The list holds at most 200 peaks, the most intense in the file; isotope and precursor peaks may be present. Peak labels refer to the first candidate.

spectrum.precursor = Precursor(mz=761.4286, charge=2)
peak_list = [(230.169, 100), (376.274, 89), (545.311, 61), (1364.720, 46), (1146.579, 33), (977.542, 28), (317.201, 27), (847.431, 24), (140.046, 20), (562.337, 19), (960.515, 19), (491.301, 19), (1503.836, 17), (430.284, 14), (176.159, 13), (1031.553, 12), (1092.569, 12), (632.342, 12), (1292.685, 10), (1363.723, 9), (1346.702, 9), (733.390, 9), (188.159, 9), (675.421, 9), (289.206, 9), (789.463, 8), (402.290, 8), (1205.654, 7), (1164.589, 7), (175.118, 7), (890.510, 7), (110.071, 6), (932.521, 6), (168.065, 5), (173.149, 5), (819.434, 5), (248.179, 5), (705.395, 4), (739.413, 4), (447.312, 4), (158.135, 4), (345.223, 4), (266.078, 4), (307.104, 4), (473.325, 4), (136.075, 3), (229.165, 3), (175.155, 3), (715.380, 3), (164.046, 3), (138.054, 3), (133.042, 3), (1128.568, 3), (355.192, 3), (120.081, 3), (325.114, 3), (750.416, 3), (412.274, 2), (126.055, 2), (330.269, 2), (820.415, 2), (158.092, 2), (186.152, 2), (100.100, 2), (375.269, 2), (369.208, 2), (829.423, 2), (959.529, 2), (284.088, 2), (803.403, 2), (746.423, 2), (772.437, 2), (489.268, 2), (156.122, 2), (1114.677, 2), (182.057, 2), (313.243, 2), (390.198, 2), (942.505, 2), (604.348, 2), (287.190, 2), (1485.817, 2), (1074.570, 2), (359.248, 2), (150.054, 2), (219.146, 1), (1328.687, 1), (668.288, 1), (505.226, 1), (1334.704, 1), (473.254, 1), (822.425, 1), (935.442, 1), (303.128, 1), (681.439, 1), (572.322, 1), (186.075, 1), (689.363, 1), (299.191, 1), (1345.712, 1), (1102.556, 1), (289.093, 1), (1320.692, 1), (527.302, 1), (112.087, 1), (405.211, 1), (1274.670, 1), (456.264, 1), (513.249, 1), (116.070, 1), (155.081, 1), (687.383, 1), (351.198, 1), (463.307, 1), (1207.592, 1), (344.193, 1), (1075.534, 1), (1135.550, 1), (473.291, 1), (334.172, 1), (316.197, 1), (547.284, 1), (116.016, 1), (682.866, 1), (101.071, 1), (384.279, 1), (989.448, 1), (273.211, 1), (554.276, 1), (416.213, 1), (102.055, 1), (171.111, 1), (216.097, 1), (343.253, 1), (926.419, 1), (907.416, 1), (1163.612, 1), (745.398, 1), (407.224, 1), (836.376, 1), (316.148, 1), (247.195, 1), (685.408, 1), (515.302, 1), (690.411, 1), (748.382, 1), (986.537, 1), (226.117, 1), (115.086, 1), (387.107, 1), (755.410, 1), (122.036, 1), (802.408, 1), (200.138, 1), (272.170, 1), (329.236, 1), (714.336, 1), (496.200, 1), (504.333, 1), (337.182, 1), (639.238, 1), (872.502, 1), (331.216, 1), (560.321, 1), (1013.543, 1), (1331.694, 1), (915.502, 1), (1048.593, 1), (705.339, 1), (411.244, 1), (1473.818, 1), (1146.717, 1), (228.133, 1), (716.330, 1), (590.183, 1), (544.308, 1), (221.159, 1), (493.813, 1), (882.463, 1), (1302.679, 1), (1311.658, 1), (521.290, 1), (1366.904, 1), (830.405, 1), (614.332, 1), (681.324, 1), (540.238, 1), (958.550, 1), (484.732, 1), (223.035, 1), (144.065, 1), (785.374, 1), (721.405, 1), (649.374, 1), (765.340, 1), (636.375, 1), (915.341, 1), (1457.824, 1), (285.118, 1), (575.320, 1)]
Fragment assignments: {"230.169": "tag ion", "376.274": "y_1", "545.311": "b_3", "1146.579": "b_9", "977.542": "y_7", "317.201": "b_1", "847.431": "b_6", "562.337": "y_3", "960.515": "b_7", "491.301": "y_2", "430.284": "b_2", "1031.553": "b_8", "1092.569": "y_8", "632.342": "b_4", "733.390": "b_5", "675.421": "y_4", "289.206": "a_1", "789.463": "y_5", "402.290": "a_2", "1205.654": "y_9", "890.510": "y_6", "932.521": "a_7", "819.434": "a_6", "705.395": "a_5", "715.380": "b_5-H2O", "1128.568": "b_9-H2O", "412.274": "b_2-H2O", "829.423": "b_6-H2O", "959.529": "y_7-H2O", "772.437": "y_5-NH3", "942.505": "b_7-H2O", "604.348": "a_4", "359.248": "y_1-NH3", "303.128": "internal STN", "527.302": "b_3-H2O", "1075.534": "y_8-NH3", "473.291": "y_2-H2O", "416.213": "internal STNL", "216.097": "internal TN", "316.148": "internal LDS", "200.138": "internal NL-CO", "872.502": "y_6-H2O", "1013.543": "b_8-H2O", "228.133": "internal NL", "830.405": "b_6-NH3", "614.332": "b_4-H2O", "285.118": "internal STN-H2O"}
Potential peptides:
1. (+229.16)-SLDSTNLADK(+229.16) (very high, 99%)
Mods: a TMT 6/10/11-plex tag on the N-terminus and a TMT 6/10/11-plex tag on K10; Formula: C59[13C]8H114N14[15N]2O23; Precursor error: -1.7 ppm; Backbone bonds with an ion: 9 of 9; Species: Nematostella vectensis; Precursor neutral mass: 1520.843 Da; Order not fixed by the main ion series: none

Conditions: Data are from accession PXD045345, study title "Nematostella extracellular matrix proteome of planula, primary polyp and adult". Sample origin: Nematostella vectensis. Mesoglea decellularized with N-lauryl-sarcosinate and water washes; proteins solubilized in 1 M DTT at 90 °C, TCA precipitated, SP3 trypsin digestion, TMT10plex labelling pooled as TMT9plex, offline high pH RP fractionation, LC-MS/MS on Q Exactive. The proteins had been digested by trypsin. Acquisition was done on Q Exactive.